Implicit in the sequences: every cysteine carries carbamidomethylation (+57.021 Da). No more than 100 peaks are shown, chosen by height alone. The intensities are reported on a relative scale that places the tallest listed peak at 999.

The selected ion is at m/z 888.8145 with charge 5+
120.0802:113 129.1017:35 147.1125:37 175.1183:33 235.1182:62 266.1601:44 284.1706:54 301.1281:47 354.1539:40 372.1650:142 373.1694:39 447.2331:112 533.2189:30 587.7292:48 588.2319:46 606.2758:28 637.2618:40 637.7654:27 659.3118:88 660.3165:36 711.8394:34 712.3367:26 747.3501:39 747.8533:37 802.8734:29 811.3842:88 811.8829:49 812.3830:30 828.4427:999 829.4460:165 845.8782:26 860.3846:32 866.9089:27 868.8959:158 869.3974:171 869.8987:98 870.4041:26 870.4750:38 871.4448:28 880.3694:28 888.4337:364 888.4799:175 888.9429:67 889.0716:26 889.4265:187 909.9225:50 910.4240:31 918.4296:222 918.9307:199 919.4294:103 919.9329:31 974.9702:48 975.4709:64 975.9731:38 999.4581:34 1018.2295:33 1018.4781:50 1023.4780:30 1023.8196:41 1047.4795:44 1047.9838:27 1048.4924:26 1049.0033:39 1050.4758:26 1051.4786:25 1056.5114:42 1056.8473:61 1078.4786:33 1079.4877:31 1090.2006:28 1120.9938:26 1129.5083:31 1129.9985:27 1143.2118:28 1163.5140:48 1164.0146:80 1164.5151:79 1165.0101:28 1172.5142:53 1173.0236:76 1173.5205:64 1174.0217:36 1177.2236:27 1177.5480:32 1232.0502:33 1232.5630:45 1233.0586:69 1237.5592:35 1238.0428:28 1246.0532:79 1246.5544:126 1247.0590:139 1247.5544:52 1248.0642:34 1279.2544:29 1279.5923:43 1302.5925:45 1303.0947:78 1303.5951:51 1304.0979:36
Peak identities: 147.1125 is y1, 284.1706 is y2, 447.2331 is y3, 659.3118 is y5, 711.8394 is y11(2+), 747.3501 is y12(2+), 811.3842 is y13(2+), 868.8959 is y14(2+), 918.4296 is y15(2+), 974.9702 is y16(2+), 372.1650 is b3, 606.2758 is b5, 587.7292 is b9(2+), 637.2618 is b10(2+), 1078.4786 is b18(2+), 1172.5142 is b20(2+), 1246.0532 is b21(2+), 1302.5925 is b22(2+), 129.1017 is y1-H2O, 266.1601 is y2-H2O, 802.8734 is y13-NH3(2+), 860.3846 is y14-NH3(2+), 909.9225 is y15-NH3(2+), 354.1539 is b3-H2O, 1163.5140 is b20-H2O(2+), 1164.0146 is b20-NH3(2+), 235.1182 is int. HP, 301.1281 is int. YH, 120.0802 is imm(F), 373.1694 is b3+i, 588.2319 is b9(2+)+i, 637.7654 is b10(2+)+i, 660.3165 is y5+i, 712.3367 is y11(2+)+i, 747.8533 is y12(2+)+i, 811.8829 is y13(2+)+i, 812.3830 is y13(2+)+2i, 869.3974 is y14(2+)+i, 869.8987 is y14(2+)+2i, 870.4041 is y14(2+)+3i, 910.4240 is y15-NH3(2+)+i, 918.9307 is y15(2+)+i, 919.4294 is y15(2+)+2i, 919.9329 is y15(2+)+3i, 975.4709 is y16(2+)+i, 975.9731 is y16(2+)+2i, 1164.5151 is b20-NH3(2+)+i, 1165.0101 is b20-NH3(2+)+2i, 1173.0236 is b20(2+)+i, 1173.5205 is b20(2+)+2i, 1174.0217 is b20(2+)+3i, 1246.5544 is b21(2+)+i, 1247.0590 is b21(2+)+2i, 1247.5544 is b21(2+)+3i, 1303.0947 is b22(2+)+i, 1303.5951 is b22(2+)+2i, 1304.0979 is b22(2+)+3i
Proposed peptides:
  AYHPHCFTCVVCARPLEGTSFIVDQANRPHCVPDYHK via the M+1 peak (90%)
Monoisotopic mass: 4438.0405 Da | Bond coverage: 16 of 36

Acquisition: Sample species: Homo sapiens. enzyme=trypsin. Dissociation method: HCD.